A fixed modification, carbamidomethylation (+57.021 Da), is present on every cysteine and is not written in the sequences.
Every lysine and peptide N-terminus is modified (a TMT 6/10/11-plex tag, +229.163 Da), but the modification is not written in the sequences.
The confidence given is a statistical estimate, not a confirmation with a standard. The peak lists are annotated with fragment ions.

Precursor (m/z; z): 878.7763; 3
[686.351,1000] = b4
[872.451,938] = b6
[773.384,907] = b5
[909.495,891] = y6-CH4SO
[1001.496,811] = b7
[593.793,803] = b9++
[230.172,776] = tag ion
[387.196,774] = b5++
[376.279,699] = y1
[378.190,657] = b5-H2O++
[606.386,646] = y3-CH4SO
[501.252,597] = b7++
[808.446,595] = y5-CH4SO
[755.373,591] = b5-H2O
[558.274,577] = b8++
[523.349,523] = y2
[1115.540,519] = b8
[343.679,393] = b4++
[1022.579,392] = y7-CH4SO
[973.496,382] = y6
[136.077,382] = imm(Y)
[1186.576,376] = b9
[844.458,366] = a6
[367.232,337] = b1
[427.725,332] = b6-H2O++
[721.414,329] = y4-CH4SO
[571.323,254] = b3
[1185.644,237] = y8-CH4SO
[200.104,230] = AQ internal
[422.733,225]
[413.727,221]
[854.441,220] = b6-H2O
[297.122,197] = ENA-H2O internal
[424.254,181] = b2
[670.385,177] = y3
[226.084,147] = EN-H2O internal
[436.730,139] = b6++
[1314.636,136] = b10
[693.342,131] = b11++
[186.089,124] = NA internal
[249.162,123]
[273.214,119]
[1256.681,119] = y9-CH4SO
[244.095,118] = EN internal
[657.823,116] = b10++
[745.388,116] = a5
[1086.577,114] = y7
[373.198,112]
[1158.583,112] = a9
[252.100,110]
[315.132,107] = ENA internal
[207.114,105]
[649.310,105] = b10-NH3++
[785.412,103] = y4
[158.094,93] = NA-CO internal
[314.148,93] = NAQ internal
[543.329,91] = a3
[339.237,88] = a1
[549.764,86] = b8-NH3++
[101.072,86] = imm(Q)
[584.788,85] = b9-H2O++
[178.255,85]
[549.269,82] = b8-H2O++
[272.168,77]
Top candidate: HGFDSVENAQAYLTSDM(ox)FK - strong / HGFDSVENAQAYLSTDM(ox)FK - very weak
Elemental formula: C111[13C]8H178N26[15N]2O37S
Calculated mass: 2633.2837 Da
Error: +8.8 ppm
Backbone bonds with an ion: 17 of 18
Precursor neutral mass: 2633.307 Da
Order not shown by the fragments: T14-S15

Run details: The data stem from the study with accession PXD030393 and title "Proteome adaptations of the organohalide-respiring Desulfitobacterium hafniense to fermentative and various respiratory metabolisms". The material is from Desulfitobacterium hafniense DCB-2. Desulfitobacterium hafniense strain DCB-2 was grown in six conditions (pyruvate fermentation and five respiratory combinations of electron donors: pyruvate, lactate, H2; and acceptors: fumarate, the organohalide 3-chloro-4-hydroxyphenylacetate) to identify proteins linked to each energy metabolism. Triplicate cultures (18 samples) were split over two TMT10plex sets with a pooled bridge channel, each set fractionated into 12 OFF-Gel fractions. Experimental condition: strain: DCB-2; material: cells; extract: OFF-Gel peptide fraction; fraction: 02. Digestion: trypsin. Recorded with HCD fragmentation (instrument: Orbitrap Fusion Lumos).